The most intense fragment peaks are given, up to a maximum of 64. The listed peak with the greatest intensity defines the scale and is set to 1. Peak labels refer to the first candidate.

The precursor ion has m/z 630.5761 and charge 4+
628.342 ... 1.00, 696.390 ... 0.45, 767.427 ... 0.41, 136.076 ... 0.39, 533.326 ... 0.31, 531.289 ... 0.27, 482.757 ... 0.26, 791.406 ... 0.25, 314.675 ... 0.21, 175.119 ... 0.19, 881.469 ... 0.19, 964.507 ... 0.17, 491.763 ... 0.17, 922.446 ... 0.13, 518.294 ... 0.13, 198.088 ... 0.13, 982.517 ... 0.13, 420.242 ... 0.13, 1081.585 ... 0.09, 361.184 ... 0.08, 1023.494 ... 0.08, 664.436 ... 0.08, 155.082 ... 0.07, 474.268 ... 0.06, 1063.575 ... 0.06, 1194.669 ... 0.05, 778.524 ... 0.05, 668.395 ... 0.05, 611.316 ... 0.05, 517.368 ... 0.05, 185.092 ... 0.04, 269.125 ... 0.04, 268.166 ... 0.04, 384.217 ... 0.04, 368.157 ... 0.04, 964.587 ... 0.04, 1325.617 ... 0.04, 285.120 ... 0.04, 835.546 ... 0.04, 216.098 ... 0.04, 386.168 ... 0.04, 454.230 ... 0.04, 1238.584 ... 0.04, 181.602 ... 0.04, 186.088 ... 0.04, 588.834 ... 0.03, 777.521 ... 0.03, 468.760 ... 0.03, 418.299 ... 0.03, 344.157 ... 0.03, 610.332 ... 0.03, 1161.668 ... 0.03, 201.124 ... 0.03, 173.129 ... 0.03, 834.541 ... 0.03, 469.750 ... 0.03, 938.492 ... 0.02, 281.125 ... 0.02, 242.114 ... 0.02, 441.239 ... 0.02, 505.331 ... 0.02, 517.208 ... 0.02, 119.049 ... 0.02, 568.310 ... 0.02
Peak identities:
y1 175.12
y3 361.18
y4 474.27
y5 531.29
y6 628.34
y6²⁺ 314.68
y7 791.41
y8 922.45
y9 1023.49
y12 1238.58
y13 1325.62
b1 420.24
b2 533.33
b3 696.39
b4 767.43
b5 881.47
b6 982.52
b7 1081.59
b8 1194.67
y3-NH3 344.16
y6-H2O 610.33
y6-NH3 611.32
b6-H2O 964.51
b7-H2O 1063.58
a2 505.33
a3 668.40
int PG 155.08
int TV-CO 173.13
int AN 186.09
int NT-H2O 198.09
int TV 201.12
int NT 216.10
int PGI 268.17
int PGIAD 454.23
imm Y 136.08
Peptide: (tmtpro)-DLYANTVLSGGTTMYPGIADR (confidence 0.50); else (tmtpro)-DLYANTVLSGGTTMYPGLADR (confidence 0.50)
Measured neutral mass: 2518.275 Da

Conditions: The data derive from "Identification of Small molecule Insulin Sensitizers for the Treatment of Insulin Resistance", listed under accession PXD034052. Taxonomy: Mus musculus. Recorded for this sample: multiplex: pooled TMTpro-16plex channels of mixed experimental conditions. The protease here was trypsin. Spectra were acquired by HCD fragmentation; the instrument was Orbitrap Eclipse.